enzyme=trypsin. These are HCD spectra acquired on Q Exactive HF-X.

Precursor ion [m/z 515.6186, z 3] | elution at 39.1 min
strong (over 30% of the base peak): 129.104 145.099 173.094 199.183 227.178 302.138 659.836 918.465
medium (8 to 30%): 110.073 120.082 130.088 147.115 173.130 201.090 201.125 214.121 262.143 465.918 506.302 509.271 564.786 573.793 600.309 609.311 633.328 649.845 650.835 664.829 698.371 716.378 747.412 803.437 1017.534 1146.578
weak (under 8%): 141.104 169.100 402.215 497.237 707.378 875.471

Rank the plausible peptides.
LLTAEVN(deam)GINKEDK
Est. probability: 99%
Competing matches: none

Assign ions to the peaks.
147.115 [y(1) +K], 262.143 [y(2) +D], 633.328 [y(5) +NKE], 803.437 [y(7) +GI], 918.465 [y(8) +N(deam)], 1017.534 [y(9) +V], 509.271 [y(9)^2+], 1146.578 [y(10) +E], 573.793 [y(10)^2+], 609.311 [y(11)^2+ +A], 659.836 [y(12)^2+ +T], 716.378 [y(13)^2+ +L], 227.178 [b(2) +LL], 129.104 [y(1)-H2O], 130.088 [y(1)-NH3], 564.786 [y(10)-H2O^2+], 600.309 [y(11)-H2O^2+], 650.835 [y(12)-H2O^2+], 707.378 [y(13)-H2O^2+], 199.183 [a(2)], 145.099 [int. TA-CO], 173.094 [int. TA], 201.090 [int. AE], 302.138 [int. TAE]

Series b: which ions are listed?
b2.